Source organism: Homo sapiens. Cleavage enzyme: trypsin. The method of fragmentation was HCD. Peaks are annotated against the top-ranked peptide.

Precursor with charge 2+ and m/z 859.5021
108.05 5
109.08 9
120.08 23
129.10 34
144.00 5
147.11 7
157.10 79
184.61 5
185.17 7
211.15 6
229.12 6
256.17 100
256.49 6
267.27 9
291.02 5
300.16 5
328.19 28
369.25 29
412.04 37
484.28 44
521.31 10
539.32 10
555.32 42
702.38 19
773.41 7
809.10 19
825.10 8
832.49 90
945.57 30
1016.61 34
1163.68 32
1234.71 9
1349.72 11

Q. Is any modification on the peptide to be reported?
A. Yes, the peptide bears carbamylation on the N-terminus.

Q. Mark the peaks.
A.
y1: 147.11
y4: 521.31
y7: 832.49
y8: 945.57
y9: 1016.61
y10: 1163.68
y11: 1234.71
y12: 1349.72
b1: 157.10
b2: 256.17
b3: 369.25
b4: 484.28
b5: 555.32
b6: 702.38
b7: 773.41
a1: 129.10
int. LP: 211.15
int. LD: 229.12
int. VLD: 328.19
int. PLTNL: 539.32
immonium F: 120.08

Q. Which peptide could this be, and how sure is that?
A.
#1 [Carbamyl]-LVLDAFALPLTNLFK (confident, 99%)

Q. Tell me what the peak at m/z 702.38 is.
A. The ion at m/z 702.38 is b6, corresponding to the first 6 residues (LVLDAF), charge 1+.

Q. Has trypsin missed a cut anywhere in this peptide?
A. There are none.